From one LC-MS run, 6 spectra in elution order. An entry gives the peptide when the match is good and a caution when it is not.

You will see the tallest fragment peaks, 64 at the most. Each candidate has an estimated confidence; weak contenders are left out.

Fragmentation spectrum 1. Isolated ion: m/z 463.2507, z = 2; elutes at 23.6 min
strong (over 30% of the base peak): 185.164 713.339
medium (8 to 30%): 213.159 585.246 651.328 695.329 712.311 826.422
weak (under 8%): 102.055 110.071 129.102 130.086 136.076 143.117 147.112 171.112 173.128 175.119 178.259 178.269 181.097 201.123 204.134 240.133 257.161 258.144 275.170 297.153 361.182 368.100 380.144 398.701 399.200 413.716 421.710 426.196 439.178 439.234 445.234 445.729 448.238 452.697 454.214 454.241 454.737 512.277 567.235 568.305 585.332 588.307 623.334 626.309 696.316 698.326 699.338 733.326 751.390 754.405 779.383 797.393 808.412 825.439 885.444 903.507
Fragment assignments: 147.11 [y1 +K], 275.17 [y2 +Q], 426.20 [y3 +E(na)], 626.31 [y5 +SI], 713.34 [y6 +S], 826.42 [y7 +I], 413.72 [y7^2], 213.16 [b2 +VI], 651.33 [b6], 779.38 [b7 +Q], 129.10 [y1-H2O], 130.09 [y1-NH3], 257.16 [y2-H2O], 258.14 [y2-NH3], 695.33 [y6-H2O], 696.32 [y6-NH3], 808.41 [y7-H2O], 185.16 [a2], 623.33 [a6], 751.39 [a7], 454.24 [prec-H2O^2], 454.74 [prec-NH3^2], 173.13 [internal-IS-CO], 201.12 [internal-IS], 439.18 [internal-SSIE(na)]
Best match: VISSIEQK plus a sodium ion in place of a proton (+21.982 Da), site not determined
How sure: strong, 90%
Competing matches: n/a
Measured neutral mass: 924.487 Da

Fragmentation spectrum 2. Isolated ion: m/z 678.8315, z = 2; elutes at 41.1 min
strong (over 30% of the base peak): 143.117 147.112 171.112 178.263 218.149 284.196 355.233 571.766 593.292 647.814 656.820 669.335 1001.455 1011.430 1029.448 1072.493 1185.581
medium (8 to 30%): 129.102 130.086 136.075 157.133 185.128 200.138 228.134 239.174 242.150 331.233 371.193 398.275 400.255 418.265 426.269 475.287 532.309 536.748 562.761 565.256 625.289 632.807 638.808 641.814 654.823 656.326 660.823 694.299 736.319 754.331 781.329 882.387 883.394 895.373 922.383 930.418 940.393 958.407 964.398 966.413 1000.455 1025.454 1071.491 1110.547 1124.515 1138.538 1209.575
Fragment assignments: 147.11 [y1 +K], 218.15 [y2 +A], 331.23 [y3 +I], 418.27 [y4 +S], 475.29 [y5 +G], 171.11 [b2 +GI], 284.20 [b3 +L], 355.23 [b4 +A], 426.27 [b5 +A], 565.26 [b6 +D(al)], 694.30 [b7 +E], 781.33 [b8 +S], 129.10 [y1-H2O], 130.09 [y1-NH3], 200.14 [y2-H2O], 400.26 [y4-H2O], 143.12 [a2], 398.28 [a5]
Best match: GILAADESTGSIAK + an aluminium ion in place of three protons (+23.958 Da) (site open)
How sure: strong, 90%
Competing matches: n/a
Measured neutral mass: 1355.648 Da

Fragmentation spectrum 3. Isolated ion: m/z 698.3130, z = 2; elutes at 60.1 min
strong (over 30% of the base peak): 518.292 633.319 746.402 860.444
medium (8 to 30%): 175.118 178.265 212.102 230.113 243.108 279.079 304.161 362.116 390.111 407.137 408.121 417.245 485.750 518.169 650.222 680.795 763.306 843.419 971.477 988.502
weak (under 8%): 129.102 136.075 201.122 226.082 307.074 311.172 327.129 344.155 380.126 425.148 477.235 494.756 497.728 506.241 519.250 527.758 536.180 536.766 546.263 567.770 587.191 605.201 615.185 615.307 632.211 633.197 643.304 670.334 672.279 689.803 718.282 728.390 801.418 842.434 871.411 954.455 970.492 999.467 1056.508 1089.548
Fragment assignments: 175.12 [y1 +R], 304.16 [y2 +E], 417.25 [y3 +L], 518.29 [y4 +T], 633.32 [y5 +D], 746.40 [y6 +I], 860.44 [y7 +N], 988.50 [y8 +Q], 494.76 [y8^2], 1089.55 [y9 +T], 307.07 [b2 +C(pyrocam)Y], 408.12 [b3 +T], 536.18 [b4 +Q], 650.22 [b5 +N], 763.31 [b6 +I], 615.31 [y5-H2O], 728.39 [y6-H2O], 842.43 [y7-H2O], 843.42 [y7-NH3], 970.49 [y8-H2O], 971.48 [y8-NH3], 485.75 [y8-H2O^2], 536.77 [y9-NH3^2], 390.11 [b3-H2O], 518.17 [b4-H2O], 632.21 [b5-H2O], 633.20 [b5-NH3], 279.08 [a2], 380.13 [a3], 689.80 [prec-NH3^2], 212.10 [internal-TQ-H2O], 230.11 [internal-TQ], 243.11 [internal-QN], 344.16 [internal-TQN], 136.08 [imm Y]
Best match: C(pyrocam)YTQNIDTLER
How sure: moderate, 75%
Competing matches: n/a
Measured neutral mass: 1394.611 Da

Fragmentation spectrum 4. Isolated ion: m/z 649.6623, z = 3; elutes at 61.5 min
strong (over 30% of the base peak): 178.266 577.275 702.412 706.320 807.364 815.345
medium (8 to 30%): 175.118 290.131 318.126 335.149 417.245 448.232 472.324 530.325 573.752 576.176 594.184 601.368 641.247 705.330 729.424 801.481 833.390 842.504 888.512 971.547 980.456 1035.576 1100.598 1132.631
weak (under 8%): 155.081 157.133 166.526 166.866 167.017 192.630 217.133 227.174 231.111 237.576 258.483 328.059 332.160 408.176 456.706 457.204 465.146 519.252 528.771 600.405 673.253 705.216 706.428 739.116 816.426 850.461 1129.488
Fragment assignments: 175.12 [y1 +R], 472.32 [y4 +ALI], 601.37 [y5 +E], 702.41 [y6 +T], 801.48 [y7 +V], 888.51 [y8 +S], 1035.58 [y9 +F], 1132.63 [y10 +P], 815.35 [b7], 408.18 [b7^2], 456.71 [b8^2 +P], 573.75 [b10^2 +FS], 332.16 [internal-PFS], 457.20 [b8^2+i]
Best match: RPSANC(cam)D(me)PFSVTEALIR
How sure: weak, 45%
Competing matches: R(me)PSANC(cam)DPFSVTEALIR (weak, 40%)
The doubt is over which residue is modified.
Measured neutral mass: 1945.965 Da

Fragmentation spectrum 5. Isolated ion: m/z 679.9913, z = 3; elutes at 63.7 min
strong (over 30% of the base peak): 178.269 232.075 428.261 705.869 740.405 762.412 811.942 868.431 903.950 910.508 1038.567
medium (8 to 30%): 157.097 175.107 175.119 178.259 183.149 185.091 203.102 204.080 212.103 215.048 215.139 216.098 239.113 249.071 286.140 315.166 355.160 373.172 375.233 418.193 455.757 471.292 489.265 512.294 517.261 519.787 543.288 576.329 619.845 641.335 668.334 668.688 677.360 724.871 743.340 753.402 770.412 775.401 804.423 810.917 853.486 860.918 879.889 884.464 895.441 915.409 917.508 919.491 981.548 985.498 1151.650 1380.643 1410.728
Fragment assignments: none
Best match: no reliable match
Measured neutral mass: 2036.952 Da

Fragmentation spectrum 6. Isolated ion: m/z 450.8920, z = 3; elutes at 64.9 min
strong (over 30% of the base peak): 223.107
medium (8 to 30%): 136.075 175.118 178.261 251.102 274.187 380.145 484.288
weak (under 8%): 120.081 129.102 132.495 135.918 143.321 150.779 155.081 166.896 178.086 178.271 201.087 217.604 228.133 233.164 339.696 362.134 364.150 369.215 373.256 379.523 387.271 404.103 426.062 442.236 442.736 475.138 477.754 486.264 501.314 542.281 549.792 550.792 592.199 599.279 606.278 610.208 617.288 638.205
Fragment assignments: 175.12 [y1 +R], 274.19 [y2 +V], 387.27 [y3 +I], 501.31 [y4 +N], 550.79 [y9^2], 251.10 [b2 +SY], 404.10 [b3 +E(al)], 475.14 [b4 +A], 638.21 [b5 +Y], 484.29 [y4-NH3], 542.28 [y9-NH3^2], 223.11 [a2], 610.21 [a5], 228.13 [internal-LN], 136.08 [imm Y]
Best match: SYEAYVLNIVR plus an aluminium ion in place of three protons (+23.958 Da), site not determined
How sure: strong, 90%
Competing matches: n/a
Measured neutral mass: 1349.654 Da

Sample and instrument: Recorded for this sample: organism: Papio (baboon). Enzyme: trypsin. MS/MS on Orbitrap Fusion Lumos, fragmentation by HCD.